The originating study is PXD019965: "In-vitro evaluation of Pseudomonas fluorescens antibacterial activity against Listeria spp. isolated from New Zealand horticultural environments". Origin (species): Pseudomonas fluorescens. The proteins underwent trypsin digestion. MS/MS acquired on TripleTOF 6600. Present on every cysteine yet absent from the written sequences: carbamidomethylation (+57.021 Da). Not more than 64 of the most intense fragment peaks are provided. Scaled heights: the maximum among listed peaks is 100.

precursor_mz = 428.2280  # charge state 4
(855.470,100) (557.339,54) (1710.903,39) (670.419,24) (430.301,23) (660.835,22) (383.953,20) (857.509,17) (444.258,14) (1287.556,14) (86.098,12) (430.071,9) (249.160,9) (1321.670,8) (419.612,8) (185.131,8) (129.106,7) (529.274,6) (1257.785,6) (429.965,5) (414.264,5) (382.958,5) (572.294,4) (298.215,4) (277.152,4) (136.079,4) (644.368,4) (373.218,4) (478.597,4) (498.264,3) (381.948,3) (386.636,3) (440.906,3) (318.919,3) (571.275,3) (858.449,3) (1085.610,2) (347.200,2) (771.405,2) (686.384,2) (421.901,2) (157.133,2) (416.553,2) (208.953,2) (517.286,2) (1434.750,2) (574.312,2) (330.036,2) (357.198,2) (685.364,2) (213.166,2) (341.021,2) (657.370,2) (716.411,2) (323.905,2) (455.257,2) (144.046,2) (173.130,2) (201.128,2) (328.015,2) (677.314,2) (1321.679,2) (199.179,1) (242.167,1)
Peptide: LYLPDIHSNKPQER (good)
Chemical formula: C76H120N22O23; Mass error: -4.0 ppm; Intensity explained: 13%; Source protein: DNA polymerase I (polA, C3K6S9); Protein positions: 824-837; Observed mass: 1708.883 Da; Order not shown by the fragments: L1-Y2, P4-I6, P11-R14
Fragment ions: {"529.27": "y4+", "657.37": "y5+ +K", "771.41": "y6+ +N", "858.45": "y7+ +S", "498.26": "y8++ +H", "660.84": "y11++ +PDI", "478.60": "y12+++ +L", "277.15": "b2+ +LY", "249.16": "a2+", "86.10": "immonium L/I"}